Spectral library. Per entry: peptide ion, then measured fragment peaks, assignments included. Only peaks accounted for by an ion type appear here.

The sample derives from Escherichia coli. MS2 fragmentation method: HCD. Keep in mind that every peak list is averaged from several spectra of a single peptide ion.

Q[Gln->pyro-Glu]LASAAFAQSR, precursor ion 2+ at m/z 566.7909
120.0813 -> 346 <F immonium>
262.1514 -> 196 <y(2)>
296.1617 -> 287 <b(3)>
365.1821 -> 247 <b(4)-H2O>
436.2198 -> 334 <b(5)-H2O>
454.2296 -> 294 <b(5)>
461.2479 -> 340 <y(4)>
608.3193 -> 951 <y(5)>
679.3484 -> 999 <y(6)>
750.3951 -> 372 <y(7)>
P(correct): 0.99